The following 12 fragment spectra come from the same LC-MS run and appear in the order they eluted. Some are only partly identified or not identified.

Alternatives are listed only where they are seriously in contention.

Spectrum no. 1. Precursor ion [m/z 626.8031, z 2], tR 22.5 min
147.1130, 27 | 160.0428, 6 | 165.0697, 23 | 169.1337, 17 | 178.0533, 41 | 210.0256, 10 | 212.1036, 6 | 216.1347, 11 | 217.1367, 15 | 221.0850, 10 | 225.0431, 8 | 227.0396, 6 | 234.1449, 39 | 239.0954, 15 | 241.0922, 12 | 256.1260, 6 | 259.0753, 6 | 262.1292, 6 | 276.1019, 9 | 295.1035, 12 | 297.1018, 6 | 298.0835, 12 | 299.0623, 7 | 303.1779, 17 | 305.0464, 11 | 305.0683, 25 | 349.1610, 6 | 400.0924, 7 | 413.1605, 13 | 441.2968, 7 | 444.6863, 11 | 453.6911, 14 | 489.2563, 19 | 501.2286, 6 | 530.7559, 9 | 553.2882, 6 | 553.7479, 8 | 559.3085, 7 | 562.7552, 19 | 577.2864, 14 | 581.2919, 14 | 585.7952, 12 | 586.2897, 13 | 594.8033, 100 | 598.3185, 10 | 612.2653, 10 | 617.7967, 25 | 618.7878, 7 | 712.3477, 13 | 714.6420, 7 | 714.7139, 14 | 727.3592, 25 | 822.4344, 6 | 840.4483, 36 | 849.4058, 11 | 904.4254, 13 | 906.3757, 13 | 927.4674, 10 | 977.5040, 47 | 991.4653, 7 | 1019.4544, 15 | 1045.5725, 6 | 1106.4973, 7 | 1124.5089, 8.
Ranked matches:
  M[Oxidation]QHLEQTLSK plus a sodium ion in place of a proton (+21.982 Da), site not determined (0.90)
Observed mass: 1251.592 Da
Peaks accounted for: 147.1130 y1+, 212.1036 b2-CH4SO+, 216.1347 y2-H2O+, 234.1449 y2+, 259.0753 b2-NH3+, 276.1019 b2+, 349.1610 b3-CH4SO+, 413.1605 b3+, 444.6863 b7-H2O++, 453.6911 b7++, 489.2563 y8++, 501.2286 b8-H2O++, 553.2882 y9++, 553.7479 b9++, 559.3085 y5-NH3+, 594.8033 prec-CH4SO++, 617.7967 prec-H2O++, 727.3592 y6+, 822.4344 y7-H2O+, 840.4483 y7+, 906.3757 b7+, 977.5040 y8+, 991.4653 a8+, 1019.4544 b8+, 1106.4973 b9+

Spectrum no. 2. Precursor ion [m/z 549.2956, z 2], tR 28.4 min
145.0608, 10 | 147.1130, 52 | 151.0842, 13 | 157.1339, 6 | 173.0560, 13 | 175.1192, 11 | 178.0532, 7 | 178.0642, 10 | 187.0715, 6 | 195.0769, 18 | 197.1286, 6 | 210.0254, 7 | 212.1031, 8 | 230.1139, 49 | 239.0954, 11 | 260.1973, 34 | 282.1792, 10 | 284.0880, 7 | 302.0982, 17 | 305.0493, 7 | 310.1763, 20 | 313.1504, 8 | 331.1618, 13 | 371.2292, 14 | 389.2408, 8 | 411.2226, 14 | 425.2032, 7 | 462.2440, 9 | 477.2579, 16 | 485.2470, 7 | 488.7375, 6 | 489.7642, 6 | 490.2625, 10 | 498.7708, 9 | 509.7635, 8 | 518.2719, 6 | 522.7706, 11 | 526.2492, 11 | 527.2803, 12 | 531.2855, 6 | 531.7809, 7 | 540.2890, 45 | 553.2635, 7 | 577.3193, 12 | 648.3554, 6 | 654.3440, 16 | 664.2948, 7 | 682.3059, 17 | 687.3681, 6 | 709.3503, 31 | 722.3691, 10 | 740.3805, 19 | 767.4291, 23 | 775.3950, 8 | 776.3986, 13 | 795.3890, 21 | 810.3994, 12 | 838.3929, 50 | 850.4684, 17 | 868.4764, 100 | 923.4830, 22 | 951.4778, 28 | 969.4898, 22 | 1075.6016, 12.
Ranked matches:
  TQTLKDELK + a sodium ion in place of a proton (+21.982 Da) (site open) (0.90)
Source protein: Prostaglandin-H2 D-isomerase (Ptgds, O09114)
Observed mass: 1096.577 Da
Peaks accounted for: 147.1130 y1+, 212.1031 b2-H2O+, 230.1139 b2+, 260.1973 y2+, 313.1504 b3-H2O+, 331.1618 b3+, 371.2292 y3-H2O+, 389.2408 y3+, 489.7642 y8-H2O++, 490.2625 y8-NH3++, 498.7708 y8++, 526.2492 y4+, 540.2890 prec-H2O++, 654.3440 y5+, 709.3503 b6+, 767.4291 y6+, 810.3994 a7+, 838.3929 b7+, 850.4684 y7-H2O+, 868.4764 y7+, 923.4830 a8+, 951.4778 b8+

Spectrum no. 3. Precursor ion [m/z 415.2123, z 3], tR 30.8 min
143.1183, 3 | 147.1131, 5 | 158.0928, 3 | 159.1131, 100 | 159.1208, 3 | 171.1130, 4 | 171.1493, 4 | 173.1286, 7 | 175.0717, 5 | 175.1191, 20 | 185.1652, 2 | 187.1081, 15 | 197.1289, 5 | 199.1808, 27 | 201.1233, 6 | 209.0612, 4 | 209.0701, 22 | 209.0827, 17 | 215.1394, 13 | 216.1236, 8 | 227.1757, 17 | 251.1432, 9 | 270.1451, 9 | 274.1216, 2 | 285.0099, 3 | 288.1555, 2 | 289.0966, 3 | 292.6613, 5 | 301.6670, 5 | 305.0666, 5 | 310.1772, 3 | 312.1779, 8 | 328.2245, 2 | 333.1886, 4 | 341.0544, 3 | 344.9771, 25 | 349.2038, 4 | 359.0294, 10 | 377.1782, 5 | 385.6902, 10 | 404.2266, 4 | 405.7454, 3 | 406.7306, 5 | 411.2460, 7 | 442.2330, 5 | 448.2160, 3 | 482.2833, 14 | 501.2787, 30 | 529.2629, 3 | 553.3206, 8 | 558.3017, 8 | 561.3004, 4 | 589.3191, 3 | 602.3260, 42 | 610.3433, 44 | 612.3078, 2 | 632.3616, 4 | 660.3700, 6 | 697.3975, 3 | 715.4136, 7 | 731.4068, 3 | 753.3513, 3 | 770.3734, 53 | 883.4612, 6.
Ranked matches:
  SVSSIC[Carbamidomethyl]GAAVHR (0.99)
Modifications: carbamidomethylation on C6
Molecular formula: C50H86N18O17S
Bond coverage: 9 of 11
Source protein: Cochlin (Coch, Q62507)
Observed mass: 1242.615 Da
Peaks accounted for: 143.1183 internal AV-CO, 158.0928 y1-NH3+, 159.1131 a2+, 171.1130 internal AV, 173.1286 internal SI-CO, 175.0717 internal SS, 175.1191 y1+, 187.1081 b2+, 201.1233 internal SI, 270.1451 internal SSI-H2O, 274.1216 internal IC[Carbamidomethyl], 288.1555 internal SSI, 289.0966 internal C[Carbamidomethyl]GA, 312.1779 y2+, 377.1782 y7-NH3++, 385.6902 y7++, 411.2460 y3+, 442.2330 y8++, 482.2833 y4+, 529.2629 y10++, 553.3206 y5+, 610.3433 y6+, 753.3513 y7-NH3+, 770.3734 y7+, 883.4612 y8+

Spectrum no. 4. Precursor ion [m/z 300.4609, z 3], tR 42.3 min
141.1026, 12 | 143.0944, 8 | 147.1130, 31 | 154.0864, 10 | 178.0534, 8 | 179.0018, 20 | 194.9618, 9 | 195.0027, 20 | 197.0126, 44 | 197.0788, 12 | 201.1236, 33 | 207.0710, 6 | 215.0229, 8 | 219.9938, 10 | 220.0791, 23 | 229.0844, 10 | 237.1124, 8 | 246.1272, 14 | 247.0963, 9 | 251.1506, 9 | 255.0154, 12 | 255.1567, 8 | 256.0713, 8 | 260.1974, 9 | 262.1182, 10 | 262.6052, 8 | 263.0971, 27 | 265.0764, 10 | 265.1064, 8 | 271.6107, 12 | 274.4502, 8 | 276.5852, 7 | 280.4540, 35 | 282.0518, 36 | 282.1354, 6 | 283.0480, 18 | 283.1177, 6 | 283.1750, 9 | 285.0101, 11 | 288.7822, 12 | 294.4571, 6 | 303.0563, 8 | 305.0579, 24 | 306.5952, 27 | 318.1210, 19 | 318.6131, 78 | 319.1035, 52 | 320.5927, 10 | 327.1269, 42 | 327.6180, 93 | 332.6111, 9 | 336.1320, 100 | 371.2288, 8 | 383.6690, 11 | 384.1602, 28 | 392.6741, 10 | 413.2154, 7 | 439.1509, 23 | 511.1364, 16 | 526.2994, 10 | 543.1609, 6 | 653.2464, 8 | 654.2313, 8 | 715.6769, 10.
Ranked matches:
  DIEDEIK plus a calcium ion in place of two protons (+37.947 Da), site not determined (0.90)
Source protein: Autotaxin (Enpp2, Q9R1E6)
Observed mass: 898.361 Da
Peaks accounted for: 147.1130 y1+, 201.1236 a2+, 260.1974 y2+, 262.1182 y6+++, 262.6052 y4-H2O++, 263.0971 y4-NH3++, 271.6107 y4++, 294.4571 prec-H2O+++, 327.1269 y5-H2O++, 327.6180 y5-NH3++, 336.1320 y5++, 371.2288 y3-H2O+, 383.6690 y6-H2O++, 384.1602 y6-NH3++, 392.6741 y6++, 511.1364 b4+, 653.2464 y5-H2O+, 654.2313 y5-NH3+

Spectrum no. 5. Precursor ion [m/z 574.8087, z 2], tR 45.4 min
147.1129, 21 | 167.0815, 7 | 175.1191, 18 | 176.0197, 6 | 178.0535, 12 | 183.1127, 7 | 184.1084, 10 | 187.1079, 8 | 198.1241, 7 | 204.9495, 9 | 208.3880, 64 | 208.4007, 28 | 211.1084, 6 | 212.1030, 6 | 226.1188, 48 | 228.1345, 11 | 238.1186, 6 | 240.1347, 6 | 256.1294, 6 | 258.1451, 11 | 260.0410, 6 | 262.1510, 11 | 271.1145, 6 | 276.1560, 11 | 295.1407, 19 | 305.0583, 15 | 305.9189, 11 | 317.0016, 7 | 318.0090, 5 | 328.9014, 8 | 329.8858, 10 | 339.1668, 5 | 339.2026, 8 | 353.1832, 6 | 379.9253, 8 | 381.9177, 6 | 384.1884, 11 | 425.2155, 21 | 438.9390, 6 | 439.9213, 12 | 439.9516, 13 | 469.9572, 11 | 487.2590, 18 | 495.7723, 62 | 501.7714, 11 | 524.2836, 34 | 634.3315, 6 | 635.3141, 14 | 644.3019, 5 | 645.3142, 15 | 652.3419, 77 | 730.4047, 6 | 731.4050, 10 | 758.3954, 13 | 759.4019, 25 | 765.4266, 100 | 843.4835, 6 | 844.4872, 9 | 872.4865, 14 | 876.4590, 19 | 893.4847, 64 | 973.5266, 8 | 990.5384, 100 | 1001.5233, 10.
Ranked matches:
  [Carbamidomethyl]-TPQIQVYSR (0.90)
Modifications: carbamidomethylation on the N-terminus
Molecular formula: C50H81N15O16
Bond coverage: 8 of 8
Source protein: Beta-2-microglobulin (B2m, P01887)
Observed mass: 1147.603 Da
Peaks accounted for: 175.1191 y1+, 198.1241 internal PQ-CO, 226.1188 internal PQ, 228.1345 a2+, 238.1186 b2-H2O+, 256.1294 b2+, 262.1510 y2+, 339.2026 internal PQI, 384.1884 b3+, 425.2155 y3+, 487.2590 y8-NH3++, 495.7723 y8++, 524.2836 y4+, 634.3315 y5-H2O+, 635.3141 y5-NH3+, 652.3419 y5+, 765.4266 y6+, 876.4590 y7-NH3+, 893.4847 y7+, 990.5384 y8+

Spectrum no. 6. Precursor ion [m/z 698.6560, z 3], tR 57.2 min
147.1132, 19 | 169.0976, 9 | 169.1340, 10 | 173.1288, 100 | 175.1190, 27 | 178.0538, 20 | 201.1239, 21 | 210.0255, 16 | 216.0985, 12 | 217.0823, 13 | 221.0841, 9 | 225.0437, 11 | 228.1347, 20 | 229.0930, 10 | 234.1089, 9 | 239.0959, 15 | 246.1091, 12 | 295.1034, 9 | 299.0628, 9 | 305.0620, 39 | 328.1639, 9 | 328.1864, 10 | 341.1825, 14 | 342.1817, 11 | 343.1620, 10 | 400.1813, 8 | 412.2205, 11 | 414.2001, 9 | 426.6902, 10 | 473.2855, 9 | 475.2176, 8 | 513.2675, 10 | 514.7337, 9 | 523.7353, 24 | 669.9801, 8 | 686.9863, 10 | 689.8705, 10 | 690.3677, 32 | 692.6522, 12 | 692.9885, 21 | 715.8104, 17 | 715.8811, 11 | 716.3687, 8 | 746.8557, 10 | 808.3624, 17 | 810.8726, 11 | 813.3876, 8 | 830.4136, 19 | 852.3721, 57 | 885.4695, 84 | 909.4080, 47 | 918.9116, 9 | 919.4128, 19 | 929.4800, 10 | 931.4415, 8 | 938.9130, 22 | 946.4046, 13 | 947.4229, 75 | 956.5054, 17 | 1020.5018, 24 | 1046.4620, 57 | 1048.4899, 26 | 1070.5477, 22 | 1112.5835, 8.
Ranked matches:
  SLGSEEINPVHTDNFQER and a sodium ion in place of a proton (+21.982 Da), position not fixed by the fragments (0.40)
  other (0.60)
Observed mass: 2092.946 Da
Peaks accounted for: 173.1288 a2+, 175.1190 y1+, 201.1239 b2+, 217.0823 internal SE, 228.1347 internal IN, 514.7337 y8-H2O++, 523.7353 y8++, 692.6522 prec-H2O+++, 692.9885 prec-H2O+++ iso1, 808.3624 y6+, 810.8726 y13++, 852.3721 b8+, 909.4080 y7+, 918.9116 y15++, 919.4128 y15++ iso1, 938.9130 y16-NH3++, 947.4229 y16++, 1020.5018 a10+, 1046.4620 y8+, 1048.4899 b10+

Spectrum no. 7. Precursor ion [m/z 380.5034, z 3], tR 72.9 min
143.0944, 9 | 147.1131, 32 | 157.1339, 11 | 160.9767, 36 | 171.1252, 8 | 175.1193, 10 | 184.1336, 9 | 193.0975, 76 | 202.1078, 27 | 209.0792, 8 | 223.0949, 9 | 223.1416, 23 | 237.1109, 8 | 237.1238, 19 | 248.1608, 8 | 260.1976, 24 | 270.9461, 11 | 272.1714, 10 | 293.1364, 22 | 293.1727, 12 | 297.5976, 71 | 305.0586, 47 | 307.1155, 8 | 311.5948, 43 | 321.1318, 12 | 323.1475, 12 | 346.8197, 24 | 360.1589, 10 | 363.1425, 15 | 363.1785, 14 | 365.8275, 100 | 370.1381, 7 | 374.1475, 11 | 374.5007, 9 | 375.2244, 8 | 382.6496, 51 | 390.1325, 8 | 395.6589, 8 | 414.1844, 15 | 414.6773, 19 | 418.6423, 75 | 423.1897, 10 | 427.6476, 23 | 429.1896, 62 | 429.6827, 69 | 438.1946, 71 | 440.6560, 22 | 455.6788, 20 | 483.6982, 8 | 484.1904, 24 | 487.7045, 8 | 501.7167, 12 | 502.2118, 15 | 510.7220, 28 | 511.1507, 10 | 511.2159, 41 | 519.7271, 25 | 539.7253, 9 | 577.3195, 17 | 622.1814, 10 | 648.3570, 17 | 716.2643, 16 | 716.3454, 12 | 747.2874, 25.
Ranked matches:
  TYSFEVDLK, carrying a calcium ion in place of two protons (+37.947 Da) at an undetermined site (0.90)
Source protein: SPARC-like protein 1 (Sparcl1, P70663)
Observed mass: 1138.488 Da
Peaks accounted for: 147.1131 y1+, 237.1238 a2+, 260.1976 y2+, 346.8197 y8+++, 374.5007 prec-H2O+++, 375.2244 y3+, 429.1896 y7-H2O++, 429.6827 y7-NH3++, 438.1946 y7++, 510.7220 y8-H2O++, 511.2159 y8-NH3++, 519.7271 y8++

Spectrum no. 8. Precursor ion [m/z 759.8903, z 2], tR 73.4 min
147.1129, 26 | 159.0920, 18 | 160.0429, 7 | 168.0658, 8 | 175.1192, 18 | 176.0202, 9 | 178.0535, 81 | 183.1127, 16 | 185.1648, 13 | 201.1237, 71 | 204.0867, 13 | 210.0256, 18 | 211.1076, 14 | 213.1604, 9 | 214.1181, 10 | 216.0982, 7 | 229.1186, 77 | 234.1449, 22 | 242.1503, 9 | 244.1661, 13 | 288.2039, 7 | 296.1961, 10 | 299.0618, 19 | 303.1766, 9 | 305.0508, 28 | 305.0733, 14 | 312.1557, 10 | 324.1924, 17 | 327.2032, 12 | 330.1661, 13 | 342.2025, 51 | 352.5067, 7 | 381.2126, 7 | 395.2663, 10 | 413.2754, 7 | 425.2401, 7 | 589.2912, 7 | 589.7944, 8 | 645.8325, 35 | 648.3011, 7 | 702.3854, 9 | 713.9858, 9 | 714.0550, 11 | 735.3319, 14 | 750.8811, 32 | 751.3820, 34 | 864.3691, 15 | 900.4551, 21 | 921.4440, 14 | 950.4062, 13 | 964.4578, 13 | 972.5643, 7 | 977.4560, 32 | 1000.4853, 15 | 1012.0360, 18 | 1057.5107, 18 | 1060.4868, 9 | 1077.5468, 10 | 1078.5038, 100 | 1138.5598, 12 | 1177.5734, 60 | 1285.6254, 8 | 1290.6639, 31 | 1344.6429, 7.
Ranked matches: not identified
Observed mass: 1517.766 Da

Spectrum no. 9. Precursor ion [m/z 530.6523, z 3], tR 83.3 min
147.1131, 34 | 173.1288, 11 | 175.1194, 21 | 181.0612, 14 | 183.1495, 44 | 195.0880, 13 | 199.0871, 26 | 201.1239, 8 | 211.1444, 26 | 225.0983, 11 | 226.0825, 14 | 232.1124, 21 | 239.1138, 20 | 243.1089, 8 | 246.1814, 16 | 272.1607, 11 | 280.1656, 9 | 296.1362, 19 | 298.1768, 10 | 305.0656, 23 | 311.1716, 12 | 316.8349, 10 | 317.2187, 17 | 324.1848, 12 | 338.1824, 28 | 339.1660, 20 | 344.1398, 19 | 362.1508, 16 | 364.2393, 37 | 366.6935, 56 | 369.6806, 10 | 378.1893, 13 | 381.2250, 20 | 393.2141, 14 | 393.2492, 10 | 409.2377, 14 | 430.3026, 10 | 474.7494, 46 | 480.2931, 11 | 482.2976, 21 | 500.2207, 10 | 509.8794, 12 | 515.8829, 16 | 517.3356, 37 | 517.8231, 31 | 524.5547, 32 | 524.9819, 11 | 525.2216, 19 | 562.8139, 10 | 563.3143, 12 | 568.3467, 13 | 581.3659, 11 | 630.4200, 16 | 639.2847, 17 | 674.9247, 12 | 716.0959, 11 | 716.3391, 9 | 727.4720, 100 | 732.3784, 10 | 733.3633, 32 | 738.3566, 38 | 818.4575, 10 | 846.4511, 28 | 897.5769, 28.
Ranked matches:
  QNLVTHGLPLSLAVK (0.99)
Modifications: none
Molecular formula: C72H124N20O20
Bond coverage: 11 of 14
Source protein: Pro-MCH (Pmch, P56942)
Observed mass: 1588.935 Da
Peaks accounted for: 147.1131 y1+, 173.1288 internal VT-CO, 183.1495 internal LP-CO, 195.0880 internal HG, 201.1239 internal VT, 211.1444 internal LP, 225.0983 b2-H2O+, 226.0825 b2-NH3+, 239.1138 internal TH, 243.1089 b2+, 246.1814 y2+, 272.1607 internal SLA, 280.1656 internal PLS-H2O, 296.1362 internal THG, 298.1768 internal PLS, 317.2187 y3+, 338.1824 b3-H2O+, 339.1660 b3-NH3+, 364.2393 y7++, 366.6935 b7-H2O++, 430.3026 y4+, 482.2976 internal PLSLA, 517.3356 y5+, 517.8231 y10++, 568.3467 y11++, 581.3659 internal PLSLAV, 630.4200 y6+, 727.4720 y7+, 732.3784 b7-H2O+, 733.3633 b7-NH3+, 846.4511 b8-NH3+, 897.5769 y9+

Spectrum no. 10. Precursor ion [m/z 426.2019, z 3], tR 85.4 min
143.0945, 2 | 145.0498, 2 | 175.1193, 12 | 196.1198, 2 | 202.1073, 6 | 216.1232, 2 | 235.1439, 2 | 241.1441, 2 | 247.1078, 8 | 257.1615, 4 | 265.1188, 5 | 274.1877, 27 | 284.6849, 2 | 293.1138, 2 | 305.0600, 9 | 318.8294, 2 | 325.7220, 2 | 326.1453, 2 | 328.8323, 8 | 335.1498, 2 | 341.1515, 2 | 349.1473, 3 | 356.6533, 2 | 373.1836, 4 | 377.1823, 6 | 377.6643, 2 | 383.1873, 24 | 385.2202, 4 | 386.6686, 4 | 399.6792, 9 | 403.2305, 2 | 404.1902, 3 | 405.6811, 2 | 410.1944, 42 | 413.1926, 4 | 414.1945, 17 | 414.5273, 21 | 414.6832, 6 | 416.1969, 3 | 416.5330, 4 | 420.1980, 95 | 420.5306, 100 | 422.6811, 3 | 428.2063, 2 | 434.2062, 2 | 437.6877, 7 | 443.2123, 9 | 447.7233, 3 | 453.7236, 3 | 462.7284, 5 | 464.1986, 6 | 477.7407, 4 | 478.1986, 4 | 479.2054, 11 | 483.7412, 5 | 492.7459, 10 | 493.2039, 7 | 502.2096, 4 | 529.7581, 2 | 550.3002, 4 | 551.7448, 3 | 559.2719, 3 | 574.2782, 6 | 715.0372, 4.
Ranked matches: none found
Observed mass: 1275.584 Da

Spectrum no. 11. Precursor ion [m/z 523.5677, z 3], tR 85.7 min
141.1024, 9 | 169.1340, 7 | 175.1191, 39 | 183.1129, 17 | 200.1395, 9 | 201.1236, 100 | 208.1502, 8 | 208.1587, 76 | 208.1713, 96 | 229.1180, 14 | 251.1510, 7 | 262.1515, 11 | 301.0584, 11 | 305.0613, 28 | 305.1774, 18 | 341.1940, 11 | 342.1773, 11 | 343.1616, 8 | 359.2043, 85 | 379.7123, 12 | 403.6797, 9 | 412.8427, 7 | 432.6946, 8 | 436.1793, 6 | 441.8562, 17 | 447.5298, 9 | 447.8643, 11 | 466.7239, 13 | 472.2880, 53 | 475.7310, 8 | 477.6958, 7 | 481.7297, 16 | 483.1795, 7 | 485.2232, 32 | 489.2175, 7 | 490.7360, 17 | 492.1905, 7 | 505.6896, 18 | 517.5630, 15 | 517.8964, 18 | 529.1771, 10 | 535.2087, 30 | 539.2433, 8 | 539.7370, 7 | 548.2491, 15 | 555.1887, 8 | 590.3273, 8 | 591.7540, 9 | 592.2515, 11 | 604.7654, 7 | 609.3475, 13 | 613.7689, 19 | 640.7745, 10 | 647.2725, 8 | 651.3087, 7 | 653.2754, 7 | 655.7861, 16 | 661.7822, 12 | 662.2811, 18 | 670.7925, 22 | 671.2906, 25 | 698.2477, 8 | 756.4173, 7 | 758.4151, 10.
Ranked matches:
  DLNMDVSFHLPSR with a calcium ion in place of two protons (+37.947 Da) (unlocalised) (0.90)
Source protein: Complement C3 (C3, P01027)
Observed mass: 1567.681 Da
Peaks accounted for: 175.1191 y1+, 201.1236 a2+, 229.1180 b2+, 251.1510 internal HL, 262.1515 y2+, 305.1774 y5++, 341.1940 y3-H2O+, 342.1773 y3-NH3+, 343.1616 b3+, 359.2043 y3+, 447.5298 y11+++, 447.8643 y11+++ iso1, 472.2880 y4+, 485.2232 y12+++, 517.5630 prec-H2O+++, 517.8964 prec-NH3+++, 539.2433 y9-H2O++, 539.7370 y9-NH3++, 548.2491 y9++, 604.7654 y10-H2O++, 609.3475 y5+, 613.7689 y10++, 661.7822 y11-H2O++, 662.2811 y11-NH3++, 670.7925 y11++, 671.2906 y11++ iso1, 756.4173 y6+

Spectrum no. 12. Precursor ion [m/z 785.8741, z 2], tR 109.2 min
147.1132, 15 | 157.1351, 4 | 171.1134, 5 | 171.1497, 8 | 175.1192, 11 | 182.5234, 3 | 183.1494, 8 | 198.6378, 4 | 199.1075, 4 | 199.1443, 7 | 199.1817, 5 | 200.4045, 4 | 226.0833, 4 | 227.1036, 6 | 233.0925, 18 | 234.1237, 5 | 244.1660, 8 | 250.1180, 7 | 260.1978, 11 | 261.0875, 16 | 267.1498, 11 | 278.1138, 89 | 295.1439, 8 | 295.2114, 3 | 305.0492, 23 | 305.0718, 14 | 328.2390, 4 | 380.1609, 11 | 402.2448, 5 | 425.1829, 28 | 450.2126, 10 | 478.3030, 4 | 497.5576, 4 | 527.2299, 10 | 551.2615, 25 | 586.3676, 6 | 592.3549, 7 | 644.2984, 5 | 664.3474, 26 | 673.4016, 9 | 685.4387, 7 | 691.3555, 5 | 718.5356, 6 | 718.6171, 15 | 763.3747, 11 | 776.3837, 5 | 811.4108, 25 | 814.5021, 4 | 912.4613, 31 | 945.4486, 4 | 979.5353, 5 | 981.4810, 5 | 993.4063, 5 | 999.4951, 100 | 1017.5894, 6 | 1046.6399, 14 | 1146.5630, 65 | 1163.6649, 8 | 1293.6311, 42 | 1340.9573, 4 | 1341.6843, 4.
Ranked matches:
  YNFFSTFITSGMR (0.99)
Modifications: none
Molecular formula: C73H103N17O20S
Bond coverage: 9 of 12
Source protein: Phospholipid transfer protein (Pltp, P55065)
Observed mass: 1569.734 Da
Peaks accounted for: 175.1192 y1+, 250.1180 a2+, 261.0875 b2-NH3+, 267.1498 internal FF-CO, 278.1138 b2+, 295.1439 internal FF, 425.1829 b3+, 450.2126 y4+, 551.2615 y5+, 664.3474 y6+, 811.4108 y7+, 912.4613 y8+, 981.4810 y9-H2O+, 999.4951 y9+, 1146.5630 y10+, 1293.6311 y11+

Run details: This sample is of Mus musculus origin. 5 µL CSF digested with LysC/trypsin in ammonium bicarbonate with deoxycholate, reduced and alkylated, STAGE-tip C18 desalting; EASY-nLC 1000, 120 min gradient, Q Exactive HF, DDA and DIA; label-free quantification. Conditions of this sample: material: cerebrospinal fluid. Enzymatic digestion was performed using trypsin. Instrument = Q Exactive HF; fragmentation = HCD.